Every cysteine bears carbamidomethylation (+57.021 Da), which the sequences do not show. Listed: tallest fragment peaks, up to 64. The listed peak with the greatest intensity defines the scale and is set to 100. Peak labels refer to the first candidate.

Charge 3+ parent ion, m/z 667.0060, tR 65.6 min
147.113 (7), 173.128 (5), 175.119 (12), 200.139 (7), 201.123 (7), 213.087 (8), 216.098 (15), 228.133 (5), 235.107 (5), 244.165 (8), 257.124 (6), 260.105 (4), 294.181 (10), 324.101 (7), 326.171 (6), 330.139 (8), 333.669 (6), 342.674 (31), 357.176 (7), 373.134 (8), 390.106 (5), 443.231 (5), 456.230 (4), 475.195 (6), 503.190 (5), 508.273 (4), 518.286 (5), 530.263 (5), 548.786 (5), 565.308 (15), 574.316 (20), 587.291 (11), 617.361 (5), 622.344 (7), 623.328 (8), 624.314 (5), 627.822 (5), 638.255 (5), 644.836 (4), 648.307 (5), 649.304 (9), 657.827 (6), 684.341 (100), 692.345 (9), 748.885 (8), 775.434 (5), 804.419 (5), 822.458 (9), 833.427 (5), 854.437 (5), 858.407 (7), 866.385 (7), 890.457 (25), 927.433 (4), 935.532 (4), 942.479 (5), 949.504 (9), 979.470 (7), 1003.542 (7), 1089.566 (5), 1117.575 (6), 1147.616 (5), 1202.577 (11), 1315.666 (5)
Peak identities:
| m/z | ion |
|---|---|
| 175.119 | y1 |
| 257.124 | y6-NH3++ |
| 333.669 | y8-H2O++ |
| 342.674 | y8++ |
| 443.231 | y5 |
| 530.263 | y6 |
| 587.291 | y7 |
| 684.341 | y8 |
| 854.437 | y10 |
| 858.407 | b8 |
| 927.433 | b9-H2O |
| 1202.577 | b12 |
| 1315.666 | b13 |
Top candidate: KMAQDQGVSLSGIPGSGPGGR
Reliability: 90%
Modified residues: none
Monoisotopic mass: 1997.9953 Da
Mass error: +0.4 ppm
Intensity explained: 36%
Residues the ladder does not order: K1-V8, S9-S11, G17-G20

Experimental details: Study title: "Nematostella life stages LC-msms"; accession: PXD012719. Organism of origin: Nematostella vectensis. Digestion protease: trypsin. Fragmentation: HCD; instrument: Q Exactive.